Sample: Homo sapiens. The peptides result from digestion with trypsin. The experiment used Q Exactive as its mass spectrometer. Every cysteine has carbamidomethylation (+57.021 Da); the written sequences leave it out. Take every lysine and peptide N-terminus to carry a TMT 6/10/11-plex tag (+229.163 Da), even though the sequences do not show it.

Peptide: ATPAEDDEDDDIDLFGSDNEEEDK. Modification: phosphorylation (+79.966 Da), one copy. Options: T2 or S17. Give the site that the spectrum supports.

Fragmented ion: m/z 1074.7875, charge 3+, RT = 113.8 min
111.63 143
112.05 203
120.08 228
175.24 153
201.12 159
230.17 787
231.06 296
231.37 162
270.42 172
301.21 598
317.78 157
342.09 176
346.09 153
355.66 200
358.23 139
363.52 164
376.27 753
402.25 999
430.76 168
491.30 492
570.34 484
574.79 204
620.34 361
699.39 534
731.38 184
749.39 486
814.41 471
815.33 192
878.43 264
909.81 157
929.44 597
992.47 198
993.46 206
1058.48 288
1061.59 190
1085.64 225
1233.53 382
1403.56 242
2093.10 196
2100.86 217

On the basis of b2+ at 402.25, b5+ at 699.39 and b7+ at 929.44, the site that fits is S17, not T2. So it is S17: ATPAEDDEDDDIDLFGS[+79.9663]DNEEEDK.

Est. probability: 99%
Peak identities:
ion	m/z
imm F	120.08
whole tag	230.17
int(DD)	231.06
b1+	301.21
int(DDD)	346.09
y1+	376.27
b2+	402.25
y2+	491.30
b4+	570.34
y3+	620.34
b5+	699.39
y4-H2O+	731.38
y4+	749.39
b6+	814.41
y5+	878.43
b7+	929.44
y6+	992.47
b8+	1058.48
y9-H3PO4+	1233.53
b11+	1403.56